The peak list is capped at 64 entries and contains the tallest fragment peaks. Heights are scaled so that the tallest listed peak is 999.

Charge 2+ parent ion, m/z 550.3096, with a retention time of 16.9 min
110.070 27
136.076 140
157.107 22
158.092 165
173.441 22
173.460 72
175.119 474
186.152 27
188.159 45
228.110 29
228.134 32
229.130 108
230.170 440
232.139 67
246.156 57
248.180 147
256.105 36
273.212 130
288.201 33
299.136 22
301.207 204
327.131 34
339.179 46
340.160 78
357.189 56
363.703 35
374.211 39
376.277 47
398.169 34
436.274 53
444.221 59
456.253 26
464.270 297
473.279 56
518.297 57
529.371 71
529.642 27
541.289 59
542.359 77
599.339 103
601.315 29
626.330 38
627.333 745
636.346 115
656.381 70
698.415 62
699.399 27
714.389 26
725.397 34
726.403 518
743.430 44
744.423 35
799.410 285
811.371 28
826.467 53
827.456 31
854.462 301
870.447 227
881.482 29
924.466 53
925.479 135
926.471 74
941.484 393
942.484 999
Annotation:
175.119: y1
246.156: y2
374.211: y3
473.279: y4
636.346: y5
799.410: y6
301.207: b1
464.270: b2
627.333: b3
726.403: b4
854.462: b5
157.107: y1-H2O
158.092: y1-NH3
229.130: y2-NH3
357.189: y3-NH3
456.253: y4-NH3
273.212: a1
436.274: a2
599.339: a3
826.467: a5
228.134: internal-VQ
299.136: internal-YY-CO
327.131: internal-YY
136.076: immonium Y
230.170: intact tag
Top candidate: [TMT6plex]-AYYVQAR
ID confidence: 99%
Also possible: none in contention
Modifications: a TMT 6/10/11-plex tag on the N-terminus
Chemical formula: C48[13C]4H79N12[15N]O13
Error: +2.0 ppm
Protein: (thale cress) hypothetical protein (At4g39150, A0A384LIF6)
Taxon: Arabidopsis thaliana
Observed mass: 1098.605 Da
Order taken from the database: none

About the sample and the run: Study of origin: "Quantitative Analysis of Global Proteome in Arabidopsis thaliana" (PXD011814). Sample from Arabidopsis thaliana. Quantitative proteomics of Arabidopsis thaliana seedlings comparing the gr1 mutant with wild type. Samples were TMT 6-plex labelled, pooled and fractionated by high pH reverse-phase HPLC, so each run is one fraction of the mixed sample. The sample: material: seedling. Proteolysis was carried out with trypsin. Fragmentation was carried out by HCD, with Q Exactive as the instrument.